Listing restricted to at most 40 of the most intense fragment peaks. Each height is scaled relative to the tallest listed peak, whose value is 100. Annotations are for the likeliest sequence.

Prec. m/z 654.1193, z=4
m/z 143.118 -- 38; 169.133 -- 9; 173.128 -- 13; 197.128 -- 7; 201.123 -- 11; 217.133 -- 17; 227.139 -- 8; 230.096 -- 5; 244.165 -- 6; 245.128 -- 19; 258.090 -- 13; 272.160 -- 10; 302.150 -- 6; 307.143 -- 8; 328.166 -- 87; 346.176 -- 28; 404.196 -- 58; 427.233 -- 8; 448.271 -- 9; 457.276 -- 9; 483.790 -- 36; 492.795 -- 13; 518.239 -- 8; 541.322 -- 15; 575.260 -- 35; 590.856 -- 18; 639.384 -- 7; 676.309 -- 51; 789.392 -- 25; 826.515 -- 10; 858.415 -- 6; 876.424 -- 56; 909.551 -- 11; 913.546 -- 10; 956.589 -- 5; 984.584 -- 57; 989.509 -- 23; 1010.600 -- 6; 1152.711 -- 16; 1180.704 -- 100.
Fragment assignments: 143.118 = a1; 169.133 = internal PV-28; 173.128 = internal TV-28; 197.128 = internal PV; 201.123 = internal TV; 217.133 = internal PF-28; 230.096 = internal PC(cam)-28; 244.165 = a2; 245.128 = internal PF; 258.090 = internal PC(cam); 272.160 = b2; 307.143 = y2; 328.166 = internal PFT-18; 346.176 = internal PFT; 404.196 = y3; 448.271 = b8-18^2; 457.276 = b8^2; 483.790 = b9-18^2; 492.795 = b9^2; 518.239 = y4; 541.322 = b10^2; 575.260 = y5; 590.856 = b11^2; 639.384 = b12^2; 676.309 = y6; 789.392 = y7; 826.515 = b7; 858.415 = y8-18; 876.424 = y8; 913.546 = b8; 956.589 = a9; 984.584 = b9; 989.509 = y9; 1152.711 = a11; 1180.704 = b11
Possible identities:
1. (cam)-LTLTRLASAPVPFTVLSLTGNPC(cam)K (confidence 55%)

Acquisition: The peptides result from digestion with trypsin. Fragmentation: HCD; instrument: Orbitrap Exploris 480.